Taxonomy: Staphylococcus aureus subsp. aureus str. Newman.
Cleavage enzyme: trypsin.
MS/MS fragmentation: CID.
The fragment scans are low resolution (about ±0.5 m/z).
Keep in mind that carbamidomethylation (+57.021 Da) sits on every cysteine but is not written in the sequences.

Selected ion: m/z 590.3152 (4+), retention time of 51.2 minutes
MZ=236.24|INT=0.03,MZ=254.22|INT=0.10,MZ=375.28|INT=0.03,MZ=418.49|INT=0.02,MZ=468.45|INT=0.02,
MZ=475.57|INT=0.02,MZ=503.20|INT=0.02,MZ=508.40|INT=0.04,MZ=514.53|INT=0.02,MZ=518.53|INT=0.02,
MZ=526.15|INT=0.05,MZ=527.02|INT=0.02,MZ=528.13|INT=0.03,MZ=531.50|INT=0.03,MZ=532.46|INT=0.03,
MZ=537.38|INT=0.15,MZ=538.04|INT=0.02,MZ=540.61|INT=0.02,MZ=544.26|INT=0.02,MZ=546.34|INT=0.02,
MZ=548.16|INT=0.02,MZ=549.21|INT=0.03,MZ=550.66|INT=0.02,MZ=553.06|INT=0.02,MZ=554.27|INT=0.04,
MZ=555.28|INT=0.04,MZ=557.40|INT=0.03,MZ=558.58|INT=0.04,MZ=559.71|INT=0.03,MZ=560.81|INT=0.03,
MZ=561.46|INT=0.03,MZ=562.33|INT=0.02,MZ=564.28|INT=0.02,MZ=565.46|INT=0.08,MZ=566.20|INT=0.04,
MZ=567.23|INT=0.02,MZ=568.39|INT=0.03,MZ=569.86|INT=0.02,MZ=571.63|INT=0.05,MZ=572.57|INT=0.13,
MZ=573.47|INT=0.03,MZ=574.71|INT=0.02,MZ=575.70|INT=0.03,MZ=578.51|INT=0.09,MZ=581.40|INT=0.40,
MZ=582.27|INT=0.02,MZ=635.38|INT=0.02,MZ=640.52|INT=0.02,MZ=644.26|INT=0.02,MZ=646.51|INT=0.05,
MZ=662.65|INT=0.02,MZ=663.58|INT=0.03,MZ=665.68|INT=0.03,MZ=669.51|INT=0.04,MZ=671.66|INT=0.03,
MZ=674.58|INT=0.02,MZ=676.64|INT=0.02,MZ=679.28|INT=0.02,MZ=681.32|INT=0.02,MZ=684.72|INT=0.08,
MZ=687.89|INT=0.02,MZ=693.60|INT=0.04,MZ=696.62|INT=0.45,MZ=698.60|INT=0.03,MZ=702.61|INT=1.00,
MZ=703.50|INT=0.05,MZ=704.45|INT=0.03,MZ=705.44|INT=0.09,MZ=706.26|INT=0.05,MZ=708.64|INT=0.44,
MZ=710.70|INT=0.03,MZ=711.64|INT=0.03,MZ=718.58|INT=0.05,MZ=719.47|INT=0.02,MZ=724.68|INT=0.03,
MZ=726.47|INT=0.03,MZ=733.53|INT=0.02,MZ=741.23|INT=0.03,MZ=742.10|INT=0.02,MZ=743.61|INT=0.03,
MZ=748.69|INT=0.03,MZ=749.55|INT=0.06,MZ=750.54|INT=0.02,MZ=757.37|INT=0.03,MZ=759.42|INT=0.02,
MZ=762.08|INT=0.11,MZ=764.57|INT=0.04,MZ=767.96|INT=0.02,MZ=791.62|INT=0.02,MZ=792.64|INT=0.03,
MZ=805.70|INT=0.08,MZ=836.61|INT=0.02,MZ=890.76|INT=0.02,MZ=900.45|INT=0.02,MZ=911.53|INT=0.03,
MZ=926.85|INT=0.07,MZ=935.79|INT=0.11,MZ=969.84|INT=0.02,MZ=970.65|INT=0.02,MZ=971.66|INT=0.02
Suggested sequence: VK[Label:13C(6)15N(2)]ADVQDLNHGTVHSPSPVDVK[Label:13C(6)15N(2)] - 99%
Modifications: a heavy SILAC label on K2 and a heavy SILAC label on K22
Bonds covered: 6 of 21
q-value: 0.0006
Protein: L-lactate dehydrogenase 2 (ldh2, A6QK89)
Ion assignments: [(254.22, "y2+"), (565.46, "y5+"), (578.51, "y11-H2O++"), (702.61, "b20+++"), (708.64, "y20+++"), (749.55, "y7+"), (750.54, "y7+ M+1"), (762.08, "b14++"), (764.57, "b7+"), (836.61, "y8+")]